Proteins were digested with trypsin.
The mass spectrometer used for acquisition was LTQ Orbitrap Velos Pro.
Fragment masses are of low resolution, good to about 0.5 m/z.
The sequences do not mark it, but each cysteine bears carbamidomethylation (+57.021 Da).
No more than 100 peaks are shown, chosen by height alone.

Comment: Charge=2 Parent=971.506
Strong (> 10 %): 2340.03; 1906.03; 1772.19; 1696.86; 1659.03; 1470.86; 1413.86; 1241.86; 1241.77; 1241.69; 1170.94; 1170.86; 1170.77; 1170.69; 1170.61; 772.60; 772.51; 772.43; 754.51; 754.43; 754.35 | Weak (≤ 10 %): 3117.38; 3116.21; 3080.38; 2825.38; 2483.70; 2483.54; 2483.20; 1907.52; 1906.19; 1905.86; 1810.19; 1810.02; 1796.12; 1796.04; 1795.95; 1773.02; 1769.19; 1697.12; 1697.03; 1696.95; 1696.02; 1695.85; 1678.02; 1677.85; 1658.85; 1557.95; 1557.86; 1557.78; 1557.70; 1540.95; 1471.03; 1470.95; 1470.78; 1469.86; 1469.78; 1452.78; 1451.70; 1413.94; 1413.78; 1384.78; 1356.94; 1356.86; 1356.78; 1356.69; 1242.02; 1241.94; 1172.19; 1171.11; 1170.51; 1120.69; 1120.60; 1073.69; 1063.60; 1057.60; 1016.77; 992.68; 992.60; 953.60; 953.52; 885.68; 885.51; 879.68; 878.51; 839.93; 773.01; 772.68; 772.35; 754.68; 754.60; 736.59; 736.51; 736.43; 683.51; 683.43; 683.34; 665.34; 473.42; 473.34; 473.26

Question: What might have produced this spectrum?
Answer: {"GILTSGGDAPGMNNAIAGVVK": "confident"}

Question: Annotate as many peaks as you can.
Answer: 1170.77 y12, 754.43 b9-H2O, 1772.19 y19, 772.51 b9, 1241.77 y13, 1470.86 y16, 1413.86 y15, 1659.03 y18, 1696.86 b19, 1773.02 y19 iso1, 1356.78 y14 or b15, 885.68 y9, 473.34 y5, 1557.78 y17, 1469.78 b16, 683.51 b8-H2O, 1796.04 b20, 1057.60 b12, 1451.70 b16-H2O, 1073.69 y11, 1016.77 y10

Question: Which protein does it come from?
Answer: ATP-dependent 6-phosphofructokinase (pfkA, A0AAE2JTG6, Mycoplasma mycoides), residues 6 to 26.